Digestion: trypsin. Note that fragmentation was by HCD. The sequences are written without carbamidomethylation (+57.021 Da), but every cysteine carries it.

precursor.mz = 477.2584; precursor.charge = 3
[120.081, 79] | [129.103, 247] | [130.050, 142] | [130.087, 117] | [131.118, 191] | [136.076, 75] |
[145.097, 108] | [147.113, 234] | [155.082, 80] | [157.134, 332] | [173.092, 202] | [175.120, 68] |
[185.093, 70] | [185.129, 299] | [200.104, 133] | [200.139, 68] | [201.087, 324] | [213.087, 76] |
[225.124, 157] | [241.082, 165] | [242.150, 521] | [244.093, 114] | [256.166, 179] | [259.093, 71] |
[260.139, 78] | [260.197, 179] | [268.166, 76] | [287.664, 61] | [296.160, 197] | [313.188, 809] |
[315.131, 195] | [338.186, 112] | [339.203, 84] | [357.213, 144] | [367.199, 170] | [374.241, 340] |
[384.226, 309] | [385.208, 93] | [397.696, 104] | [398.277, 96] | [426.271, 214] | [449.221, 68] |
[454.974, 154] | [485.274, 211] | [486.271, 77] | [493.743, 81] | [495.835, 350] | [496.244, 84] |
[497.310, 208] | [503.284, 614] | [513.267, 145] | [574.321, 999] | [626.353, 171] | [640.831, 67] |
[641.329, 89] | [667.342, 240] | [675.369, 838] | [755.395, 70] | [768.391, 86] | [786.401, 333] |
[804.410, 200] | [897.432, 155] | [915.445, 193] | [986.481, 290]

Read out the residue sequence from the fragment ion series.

Neutral precursor mass: 1428.753 Da, from m/z 477.2584 at charge 3+.

From a start of water plus a proton (19.018), the y ions read from the C-terminal end:
y1 147.113: +128.095 = K
y2 260.197: +113.084 = L/I
y3 374.241: +114.044 = N
y4 503.284: +129.043 = tentatively E
y5 574.321: +71.037 = A
y6 675.369: +101.048 = T
y7 804.410: +129.041 = E
What remains between the final y ion and the whole peptide (MH+)? 625.35 = residues left unassigned

b ions read from the N-terminal end; the starting point is a proton (1.007):
b2 242.150: +241.143 = possibly L/I + Q
b3 313.188: +71.038 = A
b4 426.271: +113.083 = L/I
b5 497.310: +71.039 = A
b6 626.353: +129.043 = E
b7 755.395: +129.042 = E

These singly charged ions give only part of the sequence: [241.143 Da]ALAEETA[129.043 Da]NLK. Any L could be I.

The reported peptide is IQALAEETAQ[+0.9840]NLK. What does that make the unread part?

241.143 Da is IQ, whose residues add up to 241.143.
129.043 Da is Q[+0.9840], whose residues add up to 129.043.
Total: 1428.746 Da calculated, 1428.753 Da from the precursor.

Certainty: almost certain
Matched peaks:
* 129.103 = y1-H2O
* 130.087 = y1-NH3
* 145.097 = internal TA-CO
* 147.113 = y1
* 155.082 = internal TA-H2O
* 157.134 = internal AL-CO
* 173.092 = internal TA
* 185.129 = internal AL
* 200.104 = internal QA
* 201.087 = internal AE
* 225.124 = b2-NH3
* 241.082 = internal EE-H2O
* 242.150 = b2
* 244.093 = internal Q[+0.9840]N
* 256.166 = internal ALA
* 259.093 = internal EE
* 260.197 = y2
* 287.664 = y5++
* 296.160 = b3-NH3
* 313.188 = b3
* 315.131 = internal AQ[+0.9840]N
* 338.186 = y6++
* 357.213 = y3-NH3
* 374.241 = y3
* 384.226 = internal QALA
* 385.208 = internal ALAE
* 398.277 = a4
* 426.271 = b4
* 485.274 = y4-H2O
* 493.743 = y9-H2O++
* 497.310 = b5
* 503.284 = y4
* 574.321 = y5
* 626.353 = b6
* 675.369 = y6
* 755.395 = b7
* 786.401 = y7-H2O
* 804.410 = y7
* 915.445 = y8-H2O
* 986.481 = y9-H2O